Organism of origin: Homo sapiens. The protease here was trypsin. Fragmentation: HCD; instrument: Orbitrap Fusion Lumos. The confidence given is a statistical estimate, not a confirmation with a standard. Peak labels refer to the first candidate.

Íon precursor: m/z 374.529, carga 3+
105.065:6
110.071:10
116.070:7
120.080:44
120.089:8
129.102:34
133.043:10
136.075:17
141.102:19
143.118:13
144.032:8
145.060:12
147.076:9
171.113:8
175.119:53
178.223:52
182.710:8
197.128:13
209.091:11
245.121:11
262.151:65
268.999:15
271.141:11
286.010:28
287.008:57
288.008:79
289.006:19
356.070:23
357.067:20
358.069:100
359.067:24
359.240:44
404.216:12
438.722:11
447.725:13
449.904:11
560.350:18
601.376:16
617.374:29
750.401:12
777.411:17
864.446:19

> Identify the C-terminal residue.
Residue: arginine (R).

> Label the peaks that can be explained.
175.119 y1 +R, 262.151 y2 +S, 617.374 y4 +K[+114.0429]I, 777.411 y5 +C[+57.0215], 864.446 y6 +S, 171.113 b2 +LG, 245.121 y2-NH3, 143.118 a2, 133.043 C(cam) immonium

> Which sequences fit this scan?
1. LGSSC[+57.0215]K[+114.0429]ISR, 99%

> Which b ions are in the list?
b2.